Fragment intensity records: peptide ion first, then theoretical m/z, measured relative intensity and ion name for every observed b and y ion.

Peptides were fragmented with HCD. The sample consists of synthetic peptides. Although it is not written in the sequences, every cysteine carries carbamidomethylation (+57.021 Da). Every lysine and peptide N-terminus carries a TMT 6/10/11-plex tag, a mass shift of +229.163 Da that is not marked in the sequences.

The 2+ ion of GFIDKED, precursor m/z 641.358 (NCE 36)
mz:287.1917; I:260; ann:b1
mz:434.2601; I:360; ann:b2
mz:510.3181; I:140; ann:b5^2
mz:547.3442; I:220; ann:b3
mz:574.8394; I:390; ann:b6^2
mz:620.3453; I:879; ann:y3
mz:662.3711; I:999; ann:b4
mz:735.3722; I:230; ann:y4
mz:848.4563; I:170; ann:y5
mz:995.5247; I:120; ann:y6

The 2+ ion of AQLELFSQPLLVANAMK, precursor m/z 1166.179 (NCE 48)
mz:301.2073; I:699; ann:b1
mz:376.2757; I:240; ann:y1
mz:429.2659; I:999; ann:b2
mz:507.3162; I:120; ann:y2
mz:542.3500; I:390; ann:b3
mz:578.3533; I:80; ann:y3
mz:671.3926; I:829; ann:b4
mz:692.3962; I:50; ann:y4
mz:763.4333; I:60; ann:y5
mz:784.4766; I:280; ann:b5
mz:862.5018; I:20; ann:y6
mz:931.5450; I:90; ann:b6
mz:975.5859; I:10; ann:y7
mz:1018.5771; I:40; ann:b7
mz:1146.6356; I:30; ann:b8

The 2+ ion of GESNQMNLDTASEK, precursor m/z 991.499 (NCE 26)
mz:287.1917; I:60; ann:b1
mz:376.2757; I:549; ann:y1
mz:416.2343; I:260; ann:b2
mz:503.2663; I:90; ann:b3
mz:505.3183; I:150; ann:y2
mz:592.3503; I:290; ann:y3
mz:617.3092; I:170; ann:b4
mz:663.3875; I:160; ann:y4
mz:745.3678; I:240; ann:b5
mz:764.4351; I:999; ann:y5
mz:848.4065; I:30; ann:y13^2
mz:876.4083; I:240; ann:b6
mz:879.4621; I:290; ann:y6
mz:1103.5353; I:210; ann:b8
mz:1106.5891; I:260; ann:y8
mz:1218.5623; I:949; ann:b9
mz:1237.6295; I:200; ann:y9
mz:1319.6099; I:110; ann:b10
mz:1365.6881; I:100; ann:y10
mz:1390.6470; I:150; ann:b11
mz:1477.6791; I:90; ann:b12
mz:1479.7311; I:70; ann:y11
mz:1566.7631; I:150; ann:y12
mz:1606.7217; I:180; ann:b13

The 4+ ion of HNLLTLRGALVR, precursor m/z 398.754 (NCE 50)
mz:175.1190; I:709; ann:y1
mz:184.1182; I:400; ann:b1^2
mz:241.1397; I:260; ann:b2^2
mz:258.1686; I:20; ann:y5^2
mz:274.1874; I:90; ann:y2
mz:297.6817; I:20; ann:b3^2
mz:336.2192; I:30; ann:y6^2
mz:367.2291; I:999; ann:b1
mz:371.2485; I:50; ann:y10^3
mz:387.2714; I:50; ann:y3
mz:392.7612; I:40; ann:y7^2
mz:443.2851; I:40; ann:y8^2
mz:458.3085; I:40; ann:y4
mz:481.2720; I:310; ann:b2
mz:499.8271; I:10; ann:y9^2
mz:515.3300; I:240; ann:y5
mz:613.3906; I:40; ann:y11^2

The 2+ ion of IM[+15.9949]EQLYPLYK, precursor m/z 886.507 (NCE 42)
mz:343.2543; I:759; ann:b1
mz:376.2757; I:819; ann:y1
mz:490.2897; I:80; ann:b2
mz:539.3391; I:599; ann:y2
mz:619.3323; I:80; ann:b3
mz:652.4232; I:110; ann:y3
mz:747.3909; I:150; ann:b4
mz:749.4759; I:999; ann:y4
mz:860.4749; I:70; ann:b5
mz:912.5392; I:180; ann:y5
mz:1023.5382; I:30; ann:b6
mz:1025.6233; I:40; ann:y6
mz:1153.6819; I:10; ann:y7

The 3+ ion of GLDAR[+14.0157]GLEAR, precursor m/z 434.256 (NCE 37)
mz:175.1190; I:210; ann:y1
mz:246.1561; I:470; ann:y2
mz:287.1917; I:80; ann:b1
mz:358.2141; I:20; ann:y6^2
mz:375.1987; I:60; ann:y3
mz:378.7319; I:10; ann:b5^2
mz:393.7327; I:999; ann:y7^2
mz:400.2757; I:110; ann:b2
mz:407.2426; I:40; ann:b6^2
mz:451.2462; I:20; ann:y8^2
mz:463.7847; I:50; ann:b7^2
mz:488.2827; I:40; ann:y4
mz:515.3027; I:729; ann:b3
mz:528.3060; I:180; ann:b8^2
mz:545.3042; I:320; ann:y5
mz:586.3398; I:50; ann:b4
mz:901.4850; I:10; ann:y8

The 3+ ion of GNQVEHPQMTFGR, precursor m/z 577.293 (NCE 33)
mz:175.1190; I:90; ann:y1
mz:232.1404; I:30; ann:y2
mz:370.1814; I:10; ann:y6^2
mz:379.2088; I:60; ann:y3
mz:401.2346; I:40; ann:b2
mz:418.7078; I:819; ann:y7^2
mz:447.7352; I:549; ann:b6^2
mz:480.2565; I:140; ann:y4
mz:487.2373; I:150; ann:y8^2
mz:496.2616; I:40; ann:b7^2
mz:529.2932; I:380; ann:b3
mz:551.7585; I:20; ann:y9^2
mz:560.2908; I:150; ann:b8^2
mz:611.2970; I:350; ann:y5
mz:625.8111; I:40; ann:b9^2
mz:628.3616; I:270; ann:b4
mz:676.3350; I:40; ann:b10^2
mz:739.3556; I:220; ann:y6
mz:749.8691; I:10; ann:b11^2
mz:757.4042; I:969; ann:b5
mz:778.3799; I:30; ann:b12^2
mz:836.4083; I:999; ann:y7
mz:894.4631; I:320; ann:b6
mz:973.4672; I:100; ann:y8
mz:1102.5099; I:50; ann:y9